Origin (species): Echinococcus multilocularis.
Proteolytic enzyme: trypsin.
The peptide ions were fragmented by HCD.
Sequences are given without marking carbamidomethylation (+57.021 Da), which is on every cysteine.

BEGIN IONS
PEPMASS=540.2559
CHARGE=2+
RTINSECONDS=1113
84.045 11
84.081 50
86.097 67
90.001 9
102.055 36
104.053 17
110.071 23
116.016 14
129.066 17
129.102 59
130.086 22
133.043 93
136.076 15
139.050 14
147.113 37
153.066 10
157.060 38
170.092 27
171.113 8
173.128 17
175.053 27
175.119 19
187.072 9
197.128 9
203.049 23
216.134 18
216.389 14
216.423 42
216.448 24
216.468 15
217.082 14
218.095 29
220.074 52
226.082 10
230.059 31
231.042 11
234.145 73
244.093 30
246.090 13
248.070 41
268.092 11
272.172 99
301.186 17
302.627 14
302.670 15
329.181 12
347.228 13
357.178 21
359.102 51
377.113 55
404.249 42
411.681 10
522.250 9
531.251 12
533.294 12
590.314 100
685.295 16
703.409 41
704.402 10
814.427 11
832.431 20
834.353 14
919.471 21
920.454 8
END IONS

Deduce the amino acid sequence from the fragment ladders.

In neutral form, the 2+ precursor at m/z 540.2559 has a mass of 1078.497 Da.

y ladder, starting at 19.018 for water plus a proton, read from the C-terminus:
y1 147.113: +128.095 = K
y2 234.145: +87.032 = S
y3 347.228: +113.083 = L/I
y4 404.249: +57.021 = G
y5 533.294: +129.045 = E
y6 590.314: +57.020 = G
y8 832.431: +242.117 = perhaps E + L/I, or N + Q (order unknown)
y9 919.471: +87.040 = S
Whole peptide (MH+) minus the last y ion: 160.03 = C(+57.02)

The b ladder begins at 1.007 (a proton) and is read from the N-terminus:
b2 248.070: +247.063 = perhaps C(+57.02) + S (order unknown)
b3 377.113: +129.043 = E

Given the precursor mass, the b ion at 377.113 and the y ion at 590.314 break bonds that are 113.08 apart: L/I

Peptide: CSEIGEGLSK | calculated mass: 1078.496 Da. The ladders do not distinguish L from I.

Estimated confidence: 99%
Annotated peaks:
m/z 147.113: y1
m/z 234.145: y2
m/z 347.228: y3
m/z 404.249: y4
m/z 533.294: y5
m/z 590.314: y6
m/z 832.431: y8
m/z 919.471: y9
m/z 248.070: b2
m/z 377.113: b3
m/z 129.102: y1-H2O
m/z 130.086: y1-NH3
m/z 216.134: y2-H2O
m/z 814.427: y8-H2O
m/z 230.059: b2-H2O
m/z 359.102: b3-H2O
m/z 133.043: a1
m/z 220.074: a2
m/z 531.251: p-H2O++
m/z 171.113: int. IG
m/z 187.072: int. GE
m/z 217.082: int. SE
m/z 226.082: int. GEG-H2O
m/z 244.093: int. GEG
m/z 357.178: int. IGEG
m/z 84.045: imm. E-H2O
m/z 84.081: imm. K-NH3
m/z 86.097: imm. L/I
m/z 102.055: imm. E